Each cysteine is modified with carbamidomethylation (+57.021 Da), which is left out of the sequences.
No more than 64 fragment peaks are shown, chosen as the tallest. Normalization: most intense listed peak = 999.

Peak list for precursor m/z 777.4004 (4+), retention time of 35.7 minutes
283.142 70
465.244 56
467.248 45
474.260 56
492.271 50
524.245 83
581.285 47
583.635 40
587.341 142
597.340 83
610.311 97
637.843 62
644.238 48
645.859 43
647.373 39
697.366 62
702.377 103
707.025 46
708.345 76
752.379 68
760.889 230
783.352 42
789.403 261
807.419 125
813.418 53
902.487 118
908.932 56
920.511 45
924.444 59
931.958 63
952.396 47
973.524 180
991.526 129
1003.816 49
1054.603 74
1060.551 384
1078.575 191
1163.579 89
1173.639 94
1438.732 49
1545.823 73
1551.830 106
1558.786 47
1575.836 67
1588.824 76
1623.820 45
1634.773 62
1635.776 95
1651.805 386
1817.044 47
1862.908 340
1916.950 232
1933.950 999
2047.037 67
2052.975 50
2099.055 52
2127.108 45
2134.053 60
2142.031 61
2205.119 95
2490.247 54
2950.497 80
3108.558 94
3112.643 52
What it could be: unassigned
Observed mass: 3105.572 Da

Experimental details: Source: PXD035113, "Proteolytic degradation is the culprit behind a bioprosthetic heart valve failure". The sample was prepared from Homo sapiens. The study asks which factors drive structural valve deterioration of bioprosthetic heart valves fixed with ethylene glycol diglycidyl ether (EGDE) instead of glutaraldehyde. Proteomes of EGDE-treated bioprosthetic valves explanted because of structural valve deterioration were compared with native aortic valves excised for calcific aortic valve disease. Digestion was done with trypsin. The peptides were measured on maXis.